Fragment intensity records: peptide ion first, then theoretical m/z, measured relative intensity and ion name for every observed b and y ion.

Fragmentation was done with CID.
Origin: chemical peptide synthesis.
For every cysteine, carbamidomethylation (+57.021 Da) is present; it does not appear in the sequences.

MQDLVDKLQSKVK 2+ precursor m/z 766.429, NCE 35
246.181 4 y2
260.106 8 b2
351.729 2 y6^2
374.276 6 y3
375.133 33 b3
415.777 2 y7^2
461.308 15 y4
472.250 6 b8^2
473.290 6 y8^2
488.217 13 b4
522.824 4 y9^2
536.279 13 b9^2
579.366 25 y10^2
587.286 12 b5
589.367 12 y5
636.880 33 y11^2
643.842 13 b11^2
693.376 87 b12^2
700.909 19 y12^2
702.313 100 b6
830.546 63 y7
943.492 13 b8
945.573 46 y8
1044.641 42 y9
1071.550 23 b9
1157.725 17 y10
1158.582 25 b10
1272.752 23 y11
1286.677 13 b11
1385.746 10 b12

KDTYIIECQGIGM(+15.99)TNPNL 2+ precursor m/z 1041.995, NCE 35
343.198 39 y3
345.177 3 b3
457.241 15 y4
508.240 6 b4
558.288 6 y5
576.274 1 b9^2
604.784 4 b10^2
621.324 40 b5
661.326 3 b11^2
689.837 2 b12^2
705.324 5 y6
734.408 80 b6
762.345 55 y7
763.355 19 b13^2
863.451 66 b7
870.900 17 b15^2
875.429 14 y8
919.427 12 b16^2
932.451 54 y9
976.448 72 b17^2
1023.482 29 b8
1060.509 12 y10
1151.540 45 b9
1208.562 13 b10
1220.540 57 y11
1321.646 100 b11
1349.582 68 y12
1378.667 12 b12
1462.667 37 y13
1525.703 15 b13
1575.750 12 y14
1626.750 14 b14
1738.814 6 y15
1740.793 75 b15
1839.862 2 y16

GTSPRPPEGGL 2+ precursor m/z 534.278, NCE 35
189.123 3 y2
246.145 4 y3
411.727 54 y8^2
440.220 3 b9^2
455.243 100 y9^2
468.730 28 b10^2
499.262 24 b5
505.767 4 y10^2
569.293 28 y6
725.394 3 y7
822.447 43 y8
879.432 4 b9
909.479 12 y9
936.453 4 b10

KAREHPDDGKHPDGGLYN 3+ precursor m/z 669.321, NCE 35
296.124 9 y2
311.675 3 b5^2
409.208 3 y3
417.714 18 b7^2
466.230 4 y4
475.228 26 b8^2
485.283 4 b4
503.739 6 b9^2
523.251 6 y5
529.257 10 y10^2
567.786 24 b10^2
586.770 9 y11^2
622.342 35 b5
636.316 10 b11^2
638.278 4 y6
644.284 1 y12^2
684.842 6 b12^2
692.810 19 y13^2
735.331 19 y7
742.355 21 b13^2
770.866 4 b14^2
799.377 4 b15^2
825.861 1 y15^2
834.422 15 b7
855.919 56 b16^2
872.390 10 y8
937.451 100 b17^2
939.430 6 y17^2
949.449 12 b8
1057.506 6 y10
1172.533 3 y11

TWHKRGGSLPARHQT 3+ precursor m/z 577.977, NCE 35
248.124 2 y2
288.134 13 b2
355.191 31 y6^2
385.183 4 y3
411.733 3 y7^2
425.193 10 b3
455.249 5 y8^2
512.270 54 y10^2
541.284 2 y4
553.288 2 b4
590.321 12 y11^2
596.323 1 b11^2
612.321 5 y5
654.368 23 y12^2
674.373 6 b12^2
709.389 66 b5
722.898 100 y13^2
742.903 23 b13^2
806.932 2 b14^2
815.937 3 y14^2
822.458 2 y7
823.432 2 b7
1023.533 14 y10

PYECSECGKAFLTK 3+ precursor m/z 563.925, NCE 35
248.160 4 y2
261.123 14 b2
354.226 1 y6^2
361.245 3 y3
382.737 2 y7^2
390.166 6 b3
462.752 18 y8^2
508.313 3 y4
527.273 2 y9^2
550.197 6 b4
570.790 3 y10^2
579.350 7 y5
591.731 2 b10^2
637.229 1 b5
650.805 29 y11^2
707.445 10 y6
715.326 100 y12^2
764.466 7 y7
766.271 6 b6
772.331 2 b13^2
796.858 84 y13^2
924.497 4 y8
926.302 3 b7
983.323 1 b8
1053.540 2 y9